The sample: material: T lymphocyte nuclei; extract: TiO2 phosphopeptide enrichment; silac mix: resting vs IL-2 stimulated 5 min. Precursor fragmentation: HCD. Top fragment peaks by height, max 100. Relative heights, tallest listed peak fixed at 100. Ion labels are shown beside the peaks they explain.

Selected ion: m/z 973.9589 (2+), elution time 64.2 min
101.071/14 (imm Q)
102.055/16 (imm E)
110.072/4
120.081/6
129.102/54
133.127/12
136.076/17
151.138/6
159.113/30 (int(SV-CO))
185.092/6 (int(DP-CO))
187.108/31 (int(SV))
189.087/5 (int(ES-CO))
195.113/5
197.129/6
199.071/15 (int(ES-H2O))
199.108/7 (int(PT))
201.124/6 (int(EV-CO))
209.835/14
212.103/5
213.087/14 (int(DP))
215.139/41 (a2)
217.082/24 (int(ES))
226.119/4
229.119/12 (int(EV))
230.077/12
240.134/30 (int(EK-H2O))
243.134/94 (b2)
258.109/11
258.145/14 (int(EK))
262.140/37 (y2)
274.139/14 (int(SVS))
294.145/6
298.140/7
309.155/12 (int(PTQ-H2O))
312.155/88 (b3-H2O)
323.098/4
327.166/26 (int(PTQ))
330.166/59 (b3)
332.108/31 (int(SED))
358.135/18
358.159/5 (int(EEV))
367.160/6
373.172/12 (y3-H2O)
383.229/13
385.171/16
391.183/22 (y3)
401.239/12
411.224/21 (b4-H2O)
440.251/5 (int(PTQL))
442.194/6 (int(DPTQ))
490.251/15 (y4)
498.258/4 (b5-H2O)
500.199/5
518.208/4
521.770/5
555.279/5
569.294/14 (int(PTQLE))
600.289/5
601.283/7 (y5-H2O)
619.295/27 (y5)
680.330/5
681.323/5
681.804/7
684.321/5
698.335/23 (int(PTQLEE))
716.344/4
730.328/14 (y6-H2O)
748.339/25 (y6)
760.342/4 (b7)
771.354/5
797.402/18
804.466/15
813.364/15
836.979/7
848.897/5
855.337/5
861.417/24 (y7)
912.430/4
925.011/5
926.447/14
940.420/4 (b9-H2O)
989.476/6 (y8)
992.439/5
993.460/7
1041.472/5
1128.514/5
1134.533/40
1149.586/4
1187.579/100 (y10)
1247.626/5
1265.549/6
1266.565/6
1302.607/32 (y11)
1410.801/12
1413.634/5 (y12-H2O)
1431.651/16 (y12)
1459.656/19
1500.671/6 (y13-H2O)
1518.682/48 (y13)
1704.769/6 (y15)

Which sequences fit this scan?
LESVSEDPTQLEEVEKD
Conf.: high, 99%
Competing matches: none

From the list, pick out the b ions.
b2, b3 and b7.

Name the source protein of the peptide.
N-terminal kinase-like protein (SCYL1, Q96KG9), residues 537 to 553.